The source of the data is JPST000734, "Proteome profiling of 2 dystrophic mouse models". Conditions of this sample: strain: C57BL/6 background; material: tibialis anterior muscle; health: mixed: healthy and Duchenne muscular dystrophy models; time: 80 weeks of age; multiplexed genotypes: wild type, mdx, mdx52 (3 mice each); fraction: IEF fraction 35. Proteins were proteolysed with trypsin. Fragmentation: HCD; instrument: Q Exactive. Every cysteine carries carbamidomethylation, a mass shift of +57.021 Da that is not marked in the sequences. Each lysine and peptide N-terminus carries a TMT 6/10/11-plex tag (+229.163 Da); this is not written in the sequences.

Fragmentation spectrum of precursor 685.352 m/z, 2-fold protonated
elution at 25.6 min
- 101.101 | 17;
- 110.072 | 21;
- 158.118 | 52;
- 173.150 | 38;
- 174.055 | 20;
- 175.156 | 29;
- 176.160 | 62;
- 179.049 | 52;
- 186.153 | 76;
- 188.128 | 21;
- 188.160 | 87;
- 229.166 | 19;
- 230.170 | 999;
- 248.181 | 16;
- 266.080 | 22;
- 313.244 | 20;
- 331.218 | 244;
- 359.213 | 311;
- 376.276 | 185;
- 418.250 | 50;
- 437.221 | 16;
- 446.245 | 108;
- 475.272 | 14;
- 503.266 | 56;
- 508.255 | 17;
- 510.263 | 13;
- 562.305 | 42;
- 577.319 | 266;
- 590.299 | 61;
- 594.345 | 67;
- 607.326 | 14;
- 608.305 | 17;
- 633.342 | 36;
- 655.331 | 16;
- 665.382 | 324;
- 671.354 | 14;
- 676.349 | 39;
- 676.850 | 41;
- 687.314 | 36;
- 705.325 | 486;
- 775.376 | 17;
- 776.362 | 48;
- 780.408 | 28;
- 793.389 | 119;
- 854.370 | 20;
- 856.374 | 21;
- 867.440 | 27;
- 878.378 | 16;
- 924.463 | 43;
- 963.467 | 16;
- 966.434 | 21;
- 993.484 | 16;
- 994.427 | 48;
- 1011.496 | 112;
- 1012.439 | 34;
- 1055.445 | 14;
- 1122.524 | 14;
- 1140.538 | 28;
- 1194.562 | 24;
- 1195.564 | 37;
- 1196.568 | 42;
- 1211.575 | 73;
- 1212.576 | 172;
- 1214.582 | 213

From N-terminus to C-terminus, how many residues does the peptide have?
Residue count: 8.

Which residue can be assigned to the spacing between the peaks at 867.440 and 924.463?
With a residue mass of 57.021, glycine (G) matches the gap of 57.023.

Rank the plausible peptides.
  ESGSDAW[Dioxidation]K, probability 90%

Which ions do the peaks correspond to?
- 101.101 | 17 ?;
- 110.072 | 21 ?;
- 158.118 | 52 ?;
- 173.150 | 38 ?;
- 174.055 | 20 ?;
- 175.156 | 29 ?;
- 176.160 | 62 ?;
- 179.049 | 52 ?;
- 186.153 | 76 ?;
- 188.128 | 21 ?;
- 188.160 | 87 ?;
- 229.166 | 19 ?;
- 230.170 | 999 cleaved tag;
- 248.181 | 16 ?;
- 266.080 | 22 ?;
- 313.244 | 20 ?;
- 331.218 | 244 a1+;
- 359.213 | 311 b1+;
- 376.276 | 185 y1+;
- 418.250 | 50 a2+;
- 437.221 | 16 ?;
- 446.245 | 108 b2+;
- 475.272 | 14 a3+;
- 503.266 | 56 b3+;
- 508.255 | 17 ?;
- 510.263 | 13 ?;
- 562.305 | 42 a4+;
- 577.319 | 266 y2-NH3+;
- 590.299 | 61 b4+;
- 594.345 | 67 y2+;
- 607.326 | 14 ?;
- 608.305 | 17 ?;
- 633.342 | 36 ?;
- 655.331 | 16 ?;
- 665.382 | 324 y3+;
- 671.354 | 14 ?;
- 676.349 | 39 precursor-H2O++;
- 676.850 | 41 precursor-H2O++ iso1;
- 687.314 | 36 b5-H2O+;
- 705.325 | 486 b5+;
- 775.376 | 17 ?;
- 776.362 | 48 b6+;
- 780.408 | 28 y4+;
- 793.389 | 119 ?;
- 854.370 | 20 ?;
- 856.374 | 21 ?;
- 867.440 | 27 y5+;
- 878.378 | 16 ?;
- 924.463 | 43 y6+;
- 963.467 | 16 ?;
- 966.434 | 21 a7+;
- 993.484 | 16 y7-H2O+;
- 994.427 | 48 b7+;
- 1011.496 | 112 y7+;
- 1012.439 | 34 ?;
- 1055.445 | 14 ?;
- 1122.524 | 14 ?;
- 1140.538 | 28 ?;
- 1194.562 | 24 ?;
- 1195.564 | 37 ?;
- 1196.568 | 42 ?;
- 1211.575 | 73 ?;
- 1212.576 | 172 ?;
- 1214.582 | 213 ?

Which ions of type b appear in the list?
b1, b2, b3, b4, b5, b6 and b7.